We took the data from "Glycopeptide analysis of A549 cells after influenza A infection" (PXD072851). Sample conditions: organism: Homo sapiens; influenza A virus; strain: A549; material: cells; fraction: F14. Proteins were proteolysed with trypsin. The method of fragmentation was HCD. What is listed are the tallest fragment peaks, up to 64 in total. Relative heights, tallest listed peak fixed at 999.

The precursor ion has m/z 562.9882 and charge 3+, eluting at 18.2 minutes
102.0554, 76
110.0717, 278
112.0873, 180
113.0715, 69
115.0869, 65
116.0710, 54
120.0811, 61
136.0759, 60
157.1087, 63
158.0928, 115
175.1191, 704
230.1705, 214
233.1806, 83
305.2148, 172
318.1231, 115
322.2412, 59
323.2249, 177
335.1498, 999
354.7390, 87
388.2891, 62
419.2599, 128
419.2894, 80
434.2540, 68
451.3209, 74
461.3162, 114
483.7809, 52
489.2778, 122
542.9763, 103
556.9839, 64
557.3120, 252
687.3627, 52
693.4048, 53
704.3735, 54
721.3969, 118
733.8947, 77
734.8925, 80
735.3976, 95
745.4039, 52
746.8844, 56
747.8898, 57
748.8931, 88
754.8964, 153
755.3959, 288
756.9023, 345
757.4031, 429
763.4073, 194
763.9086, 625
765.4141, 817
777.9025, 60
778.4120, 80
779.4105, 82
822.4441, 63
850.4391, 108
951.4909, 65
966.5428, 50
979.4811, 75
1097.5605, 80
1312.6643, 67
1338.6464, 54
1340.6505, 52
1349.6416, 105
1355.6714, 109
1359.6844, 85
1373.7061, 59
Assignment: [TMTpro]-REMEEK[TMTpro]TR (confidence 0.55) or [TMTpro]-RMEEETK[TMTpro]R (confidence 0.15)
Precursor neutral mass: 1685.943 Da
Peak identities (best match): Imm-E 102.0554, Imm-R-NH3 112.0873, y1-H2O 157.1087, y1-NH3 158.0928, y1 175.1191, tag ion 305.2148, y3(2+) 354.7390, y4(2+) 419.2599, b1 461.3162, y5(2+) 483.7809, prec-H2O(3+) 556.9839, prec-NH3(3+) 557.3120, a3 693.4048, b3-NH3 704.3735, b3 721.3969, a4 822.4441, b4 850.4391, a5 951.4909, y5 966.5428, b5 979.4811